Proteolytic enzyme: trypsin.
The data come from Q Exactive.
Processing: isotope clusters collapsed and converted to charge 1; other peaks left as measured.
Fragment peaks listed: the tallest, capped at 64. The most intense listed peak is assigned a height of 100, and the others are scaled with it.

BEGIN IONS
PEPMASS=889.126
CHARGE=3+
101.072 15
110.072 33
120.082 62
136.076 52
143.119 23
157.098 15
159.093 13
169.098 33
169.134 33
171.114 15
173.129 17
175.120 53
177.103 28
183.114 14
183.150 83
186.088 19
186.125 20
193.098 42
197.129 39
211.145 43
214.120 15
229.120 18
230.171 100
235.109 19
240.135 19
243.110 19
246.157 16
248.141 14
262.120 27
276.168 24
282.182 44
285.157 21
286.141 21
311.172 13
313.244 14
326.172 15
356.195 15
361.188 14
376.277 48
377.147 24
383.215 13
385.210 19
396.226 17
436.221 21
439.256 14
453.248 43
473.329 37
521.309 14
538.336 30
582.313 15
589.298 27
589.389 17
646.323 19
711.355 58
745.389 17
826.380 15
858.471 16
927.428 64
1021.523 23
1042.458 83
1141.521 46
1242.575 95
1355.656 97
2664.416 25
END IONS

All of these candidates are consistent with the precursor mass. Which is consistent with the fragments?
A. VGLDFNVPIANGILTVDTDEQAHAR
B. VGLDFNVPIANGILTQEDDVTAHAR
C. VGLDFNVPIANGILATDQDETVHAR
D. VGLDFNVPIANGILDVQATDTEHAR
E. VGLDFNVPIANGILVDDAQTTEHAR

A, i.e. VGLDFNVPIANGILTVDTDEQAHAR. Looking at matched b and y ions, we get 15 for A, 10 for B, 9 for C, 9 for D and 9 for E.

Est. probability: 0.99
Ion assignments:
mz,ion
101.072,Imm-Q
110.072,Imm-H
120.082,Imm-F
157.098,b2
175.120,y1
243.110,int. ANG
246.157,y2
282.182,int. PIA
285.157,int. NGI
286.141,int. GLD
311.172,int. NVP
356.195,int. IANG
361.188,int. FNV
377.147,int. DFN
383.215,y3
385.210,b4
396.226,int. PIAN
453.248,int. PIANG
582.313,y5
646.323,b6
711.355,y6
745.389,b7
826.380,y7
927.428,y8
1042.458,y9
1141.521,y10
1242.575,y11
1355.656,y12